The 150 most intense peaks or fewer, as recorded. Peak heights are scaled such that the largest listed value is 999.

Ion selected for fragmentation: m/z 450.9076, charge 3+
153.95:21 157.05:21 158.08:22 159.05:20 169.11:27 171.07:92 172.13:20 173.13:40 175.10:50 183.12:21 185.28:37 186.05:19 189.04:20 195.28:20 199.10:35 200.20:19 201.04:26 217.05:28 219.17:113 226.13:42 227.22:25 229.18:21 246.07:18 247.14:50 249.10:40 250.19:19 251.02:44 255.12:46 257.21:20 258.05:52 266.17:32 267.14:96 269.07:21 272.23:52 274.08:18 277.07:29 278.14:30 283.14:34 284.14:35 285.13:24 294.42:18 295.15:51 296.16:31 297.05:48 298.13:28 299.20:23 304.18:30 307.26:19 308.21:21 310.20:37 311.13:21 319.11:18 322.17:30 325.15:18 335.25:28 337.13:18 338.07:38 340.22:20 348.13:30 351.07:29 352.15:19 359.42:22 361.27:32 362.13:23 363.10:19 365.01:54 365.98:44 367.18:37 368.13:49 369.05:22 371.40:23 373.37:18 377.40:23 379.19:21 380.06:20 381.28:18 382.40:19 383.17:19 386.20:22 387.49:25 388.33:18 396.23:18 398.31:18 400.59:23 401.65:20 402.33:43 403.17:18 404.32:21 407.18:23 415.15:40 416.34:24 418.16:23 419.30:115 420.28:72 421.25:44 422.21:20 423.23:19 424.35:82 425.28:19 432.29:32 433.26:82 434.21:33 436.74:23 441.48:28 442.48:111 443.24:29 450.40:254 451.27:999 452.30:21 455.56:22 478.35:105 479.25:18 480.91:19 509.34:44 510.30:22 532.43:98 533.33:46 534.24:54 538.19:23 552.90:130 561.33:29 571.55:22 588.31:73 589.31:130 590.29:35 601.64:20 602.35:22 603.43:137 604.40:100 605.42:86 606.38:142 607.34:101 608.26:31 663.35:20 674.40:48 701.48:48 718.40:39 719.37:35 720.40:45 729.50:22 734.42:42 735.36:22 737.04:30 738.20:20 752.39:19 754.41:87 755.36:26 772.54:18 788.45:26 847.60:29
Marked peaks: 310.20 is y2, 606.38 is y6, 734.42 is y7, 368.13 is y7^2, 847.60 is y8, 424.35 is y8^2, 480.91 is y9^2, 552.90 is y11^2, 247.14 is b2, 373.37 is b7^2, 219.17 is a2, 589.31 is y6-NH3 or a6, 735.36 is y7 iso1
Possible peptides:
1. DMSGLLKPGAAYK, probability 0.95
Modified residues: none
Monoisotopic mass: 1349.7013 Da
Mass error: -0.3 ppm
Cleavages seen: 6 of 12
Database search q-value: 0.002

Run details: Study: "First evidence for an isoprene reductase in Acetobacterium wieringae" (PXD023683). Sample conditions: organism: enrichment culture (Acetobacterium wieringae and Comamonas sp.); material: cells; medium: H2/bicarbonate minimal medium; treatment: isoprene; time: 10 days. Cleaved with trypsin. MS/MS on Orbitrap Fusion Lumos, fragmentation by HCD. Fragment masses are of low resolution, good to about 0.5 m/z.